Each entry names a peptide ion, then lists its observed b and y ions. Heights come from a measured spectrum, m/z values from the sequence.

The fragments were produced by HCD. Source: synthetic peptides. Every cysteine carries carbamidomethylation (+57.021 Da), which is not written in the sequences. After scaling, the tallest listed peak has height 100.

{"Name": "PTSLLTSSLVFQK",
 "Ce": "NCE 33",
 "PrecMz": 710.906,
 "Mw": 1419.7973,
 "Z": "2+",
 "mz": [147.113,199.108,275.171,286.140,399.224,422.240,512.308,521.308,700.388,721.424,808.456,909.504,1022.588,1222.704,1323.752],
 "rel": [74,62,23,57,59,78,21,26,14,35,53,100,69,65,21],
 "ion": ["y(1)","b(2)","y(2)","b(3)","b(4)","y(3)","b(5)","y(4)","b(7)","y(6)","y(7)","y(8)","y(9)","y(11)","y(12)"]}

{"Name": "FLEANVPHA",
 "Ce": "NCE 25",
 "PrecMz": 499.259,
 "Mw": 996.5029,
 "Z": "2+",
 "mz": [227.114,261.160,324.167,369.182,390.202,423.235,425.725,454.735,461.239,537.278,575.282,608.315,674.351,737.358,850.442],
 "rel": [3,42,46,1,8,4,7,1,2,10,1,31,1,100,10],
 "ion": ["y(2)","b(2)","y(3)","y(7) 2+","b(3)","y(4)","y(8) 2+","b(8) 2+","b(4)","y(5)","b(5)","y(6)","b(6)","y(7)","y(8)"]}

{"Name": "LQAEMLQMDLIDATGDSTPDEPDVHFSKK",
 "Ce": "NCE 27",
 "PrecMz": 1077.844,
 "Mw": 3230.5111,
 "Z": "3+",
 "mz": [242.150,313.187,442.230,509.308,573.270,646.367,649.822,686.354,745.436,957.515,973.442,1086.526,1086.558,1144.040,1209.560,1273.589,1298.638,1330.131,1395.652,1460.173,1486.717,1495.692],
 "rel": [100,32,23,16,31,21,44,15,24,38,28,47,47,24,36,47,52,36,50,22,21,69],
 "ion": ["b(2)","b(3)","b(4)","y(4)","b(5)","y(5)","y(11) 2+","b(6)","y(6)","y(8)","y(18) 2+","y(20) 2+","y(9)","y(21) 2+","y(22) 2+","y(23) 2+","y(11)","y(24) 2+","y(25) 2+","y(26) 2+","y(13)","y(27) 2+"]}

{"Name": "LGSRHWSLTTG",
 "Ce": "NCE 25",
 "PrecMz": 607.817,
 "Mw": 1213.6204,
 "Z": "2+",
 "mz": [171.113,177.087,278.135,369.196,391.219,412.712,414.246,469.254,478.251,519.778,522.765,551.305,570.301,664.330,737.384,801.389,824.416,937.500,1038.548],
 "rel": [1,22,25,6,4,22,2,47,5,100,4,18,38,5,26,2,19,42,11],
 "ion": ["b(2)","y(2)","y(3)","b(6) 2+","y(4)","b(7) 2+","b(4)","b(8) 2+","y(5)","b(9) 2+","y(9) 2+","b(5)","b(10) 2+","y(6)","b(6)","y(7)","b(7)","b(8)","b(9)"]}

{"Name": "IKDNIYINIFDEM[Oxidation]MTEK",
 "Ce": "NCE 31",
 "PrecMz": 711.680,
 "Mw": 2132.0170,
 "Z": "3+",
 "mz": [147.113,242.186,276.155,357.213,374.205,377.203,450.178,471.256,487.769,508.244,523.712,544.311,584.340,655.279,747.404,784.322,860.488,899.349,974.531,1046.417,1087.615,1273.544],
 "rel": [50,11,10,8,8,33,5,19,8,28,9,8,38,24,71,33,40,89,83,100,20,9],
 "ion": ["y(1)","b(2)","y(2)","b(3)","b(6) 2+","y(3)","y(7) 2+","b(4)","b(8) 2+","y(4)","y(8) 2+","b(9) 2+","b(5)","y(5)","b(6)","y(6)","b(7)","y(7)","b(8)","y(8)","b(9)","y(10)"]}